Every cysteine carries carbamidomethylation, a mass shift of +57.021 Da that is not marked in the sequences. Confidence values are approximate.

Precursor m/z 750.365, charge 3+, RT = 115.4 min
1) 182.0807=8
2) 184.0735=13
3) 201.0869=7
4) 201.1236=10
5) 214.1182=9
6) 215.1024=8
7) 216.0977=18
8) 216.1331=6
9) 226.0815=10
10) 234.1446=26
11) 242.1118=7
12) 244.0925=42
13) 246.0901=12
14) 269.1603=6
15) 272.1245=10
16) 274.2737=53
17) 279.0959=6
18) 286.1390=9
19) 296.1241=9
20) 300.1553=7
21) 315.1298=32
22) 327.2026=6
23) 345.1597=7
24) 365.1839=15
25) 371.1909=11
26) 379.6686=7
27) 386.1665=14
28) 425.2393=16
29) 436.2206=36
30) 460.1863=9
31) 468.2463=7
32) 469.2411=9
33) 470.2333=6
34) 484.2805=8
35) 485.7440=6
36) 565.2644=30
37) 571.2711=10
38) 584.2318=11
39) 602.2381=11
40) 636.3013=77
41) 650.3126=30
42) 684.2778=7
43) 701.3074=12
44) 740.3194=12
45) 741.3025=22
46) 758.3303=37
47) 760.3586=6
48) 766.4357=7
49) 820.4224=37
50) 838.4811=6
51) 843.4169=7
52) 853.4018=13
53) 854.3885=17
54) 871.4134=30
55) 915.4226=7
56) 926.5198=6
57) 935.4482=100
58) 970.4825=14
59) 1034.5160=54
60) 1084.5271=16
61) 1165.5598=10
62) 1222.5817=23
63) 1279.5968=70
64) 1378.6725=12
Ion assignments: {"234.1446": "y2", "365.1839": "y3", "436.2206": "y4", "565.2644": "y5", "636.3013": "y6", "820.4224": "y8", "935.4482": "y9", "1034.5160": "y10", "1165.5598": "y11", "1222.5817": "y12", "1279.5968": "y13", "1378.6725": "y14", "244.0925": "b2", "315.1298": "b3", "386.1665": "b4", "602.2381": "b6", "701.3074": "b7", "758.3303": "b8", "871.4134": "b9", "970.4825": "b10", "1084.5271": "b12", "216.1331": "y2-H2O", "226.0815": "b2-H2O", "584.2318": "b6-H2O", "684.2778": "b7-NH3", "740.3194": "b8-H2O", "741.3025": "b8-NH3", "853.4018": "b9-H2O", "854.3885": "b9-NH3", "216.0977": "a2", "843.4169": "a9", "201.0869": "internal-EA", "214.1182": "internal-VGG", "215.1024": "internal-VD", "246.0901": "internal-GGM", "272.1245": "internal-EAA", "286.1390": "internal-EVG", "300.1553": "internal-DAI", "327.2026": "internal-GLVG", "345.1597": "internal-VGGM", "371.1909": "internal-DAIA"}
Sequence: NEAASEVGLVGGMVDAIAEAMSK (0.99)
Bonds covered: 18 of 22; Neutral mass: 2248.073 Da

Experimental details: The origin of the sample is Homo sapiens. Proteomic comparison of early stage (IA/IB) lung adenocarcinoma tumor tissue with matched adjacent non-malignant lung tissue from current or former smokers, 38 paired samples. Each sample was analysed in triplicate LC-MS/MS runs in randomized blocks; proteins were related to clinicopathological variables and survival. Sample details: material: lung tissue; clinical group: adjacent non-malignant lung tissue; method: nanoLC-MS/MS, Q Exactive Plus, data-dependent, label-free. The fragments were produced by HCD.